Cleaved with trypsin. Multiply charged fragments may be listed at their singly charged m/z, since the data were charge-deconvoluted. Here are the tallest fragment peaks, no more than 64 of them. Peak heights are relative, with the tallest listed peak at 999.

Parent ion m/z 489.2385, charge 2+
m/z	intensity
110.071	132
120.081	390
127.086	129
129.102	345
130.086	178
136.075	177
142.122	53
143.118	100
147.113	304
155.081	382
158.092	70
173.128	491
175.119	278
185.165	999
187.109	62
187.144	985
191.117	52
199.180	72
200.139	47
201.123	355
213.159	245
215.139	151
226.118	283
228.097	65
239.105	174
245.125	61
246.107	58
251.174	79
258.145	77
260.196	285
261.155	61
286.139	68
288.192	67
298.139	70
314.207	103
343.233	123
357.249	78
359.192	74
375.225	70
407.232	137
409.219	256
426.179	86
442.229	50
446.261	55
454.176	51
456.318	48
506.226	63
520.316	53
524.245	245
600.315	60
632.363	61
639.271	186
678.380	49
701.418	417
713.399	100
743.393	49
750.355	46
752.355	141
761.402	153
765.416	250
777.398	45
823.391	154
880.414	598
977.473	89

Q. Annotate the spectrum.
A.
  175.119 y1 +R
  409.219 y3 +FS
  524.245 y4 +D
  639.271 y5 +D
  752.355 y6 +L
  823.391 y7 +A
  880.414 y8 +G
  155.081 b2 +PG
  226.118 b3 +A
  158.092 y1-NH3
  245.125 y2-NH3
  127.086 a2
  120.081 imm. F

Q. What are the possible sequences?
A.
* PGALDDFSR (near certain, 99%)